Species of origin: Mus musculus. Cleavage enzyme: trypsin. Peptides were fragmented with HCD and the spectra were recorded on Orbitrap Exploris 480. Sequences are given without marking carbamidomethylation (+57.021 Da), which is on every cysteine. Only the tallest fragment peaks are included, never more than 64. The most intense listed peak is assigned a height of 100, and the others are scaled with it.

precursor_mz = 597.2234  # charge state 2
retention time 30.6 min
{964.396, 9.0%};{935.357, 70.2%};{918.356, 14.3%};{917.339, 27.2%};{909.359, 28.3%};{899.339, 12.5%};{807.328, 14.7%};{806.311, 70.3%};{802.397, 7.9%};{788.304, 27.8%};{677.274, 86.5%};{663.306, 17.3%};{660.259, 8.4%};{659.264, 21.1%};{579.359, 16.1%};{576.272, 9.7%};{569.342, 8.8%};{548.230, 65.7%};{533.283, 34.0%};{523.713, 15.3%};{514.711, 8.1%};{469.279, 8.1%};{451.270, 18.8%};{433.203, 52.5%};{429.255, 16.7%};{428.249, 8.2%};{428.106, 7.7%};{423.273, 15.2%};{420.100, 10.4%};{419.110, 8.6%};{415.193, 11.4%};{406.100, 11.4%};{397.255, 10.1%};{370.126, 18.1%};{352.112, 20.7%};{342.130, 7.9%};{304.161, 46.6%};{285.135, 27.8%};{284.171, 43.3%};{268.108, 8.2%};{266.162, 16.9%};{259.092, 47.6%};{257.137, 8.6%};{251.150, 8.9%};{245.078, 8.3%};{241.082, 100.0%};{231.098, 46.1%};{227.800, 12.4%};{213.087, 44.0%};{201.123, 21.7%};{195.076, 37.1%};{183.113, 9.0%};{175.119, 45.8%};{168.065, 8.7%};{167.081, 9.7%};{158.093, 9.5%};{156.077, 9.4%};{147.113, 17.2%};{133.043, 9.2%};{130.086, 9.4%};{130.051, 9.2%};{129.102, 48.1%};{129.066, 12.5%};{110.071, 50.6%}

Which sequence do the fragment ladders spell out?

Precursor m/z 597.2234, charge 2+, neutral mass 1192.432 Da.

From a start of water plus a proton (19.018), the y ions read from the C-terminal end:
y1 175.119: +156.101 = R
y2 304.161: +129.042 = E
y3 433.203: +129.042 = E
y4 548.230: +115.027 = D
y5 677.274: +129.044 = E
y6 806.311: +129.037 = E
y7 935.357: +129.046 = E
Interval from the last y ion to the full peptide (MH+): 258.08 = perhaps E + E

Sequence with mass gaps: [258.08 Da]EEEDEER.

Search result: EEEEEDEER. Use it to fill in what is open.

EE accounts for the 258.08 gap (calc. 258.085).
Its calculated mass is 1192.437 Da, and the precursor gives 1192.432.

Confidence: confident, 99%
Peak labels: [(241.082, "b(2)-H2O"), (677.274, "y(5)"), (806.311, "y(6)"), (935.357, "y(7)"), (548.230, "y(4)"), (433.203, "y(3)"), (259.092, "b(2)"), (304.161, "y(2)"), (231.098, "a(2)"), (175.119, "y(1)"), (788.304, "y(6)-H2O"), (917.339, "y(7)-H2O"), (659.264, "y(5)-H2O"), (370.126, "b(3)-H2O"), (415.193, "y(3)-H2O"), (158.093, "y(1)-NH3"), (245.078, "ED internal")]